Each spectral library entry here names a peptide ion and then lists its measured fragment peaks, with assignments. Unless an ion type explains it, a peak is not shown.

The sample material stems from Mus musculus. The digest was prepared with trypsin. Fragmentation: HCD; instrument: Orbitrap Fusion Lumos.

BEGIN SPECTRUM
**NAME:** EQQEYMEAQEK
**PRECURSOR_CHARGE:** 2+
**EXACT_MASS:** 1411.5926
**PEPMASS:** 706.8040
#Mass  Height  annotation
129.102  11  y1-H2O
136.075  12  Y immonium
147.112  12  y1
200.103  6  int. AQ
230.113  9  a2
240.098  100  b2-H2O
241.081  24  b2-NH3
257.125  13  int. QQ
258.108  69  b2
258.144  15  y2-H2O
261.090  9  int. ME
276.155  20  y2
329.146  7  int. EAQ
368.157  64  b3-H2O
386.205  11  y3-H2O
387.188  17  y3-NH3
404.214  17  y3
406.143  5  int. EYM-H2O
421.171  11  int. QEY
424.154  8  int. EYM
460.186  6  int. MEAQ
475.252  63  y4
497.200  44  b4-H2O
569.249  32  y9-H2O++
586.286  10  y5-H2O
604.295  72  y5
633.277  8  y10-H2O++
660.264  14  b5-H2O
735.336  90  y6
881.373  7  y7-NH3
898.401  97  y7
1009.428  17  y8-H2O
1027.444  52  y8
1138.478  30  y9-NH3
1155.500  28  y9
END SPECTRUM
Assignment confidence: 0.99

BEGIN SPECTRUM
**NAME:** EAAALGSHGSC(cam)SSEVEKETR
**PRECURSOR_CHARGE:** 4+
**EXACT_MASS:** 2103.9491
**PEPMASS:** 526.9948
#Mass  Height  annotation
143.081  12  int. AA
173.091  21  a2
175.118  24  y1
183.076  14  b2-H2O
201.086  13  b2
254.113  48  b3-H2O
267.154  8  y4++
276.166  40  y2
282.119  10  int. GSH
322.671  10  y5-H2O++
325.150  44  b4-H2O
331.677  7  y5++
381.212  18  y6++
405.209  23  y3
489.252  8  y8++
502.560  50  y13+++
531.571  13  y14+++
533.304  33  y4
550.578  100  y15+++
588.273  94  y16+++
611.951  39  y17+++
612.780  7  y10++
635.630  17  y18+++
656.303  15  y11++
662.348  58  y5
684.807  68  y12++
761.416  35  y6
825.365  27  y15++
890.459  12  y7
977.490  8  y8
1064.518  8  y9
END SPECTRUM
Assignment confidence: 0.99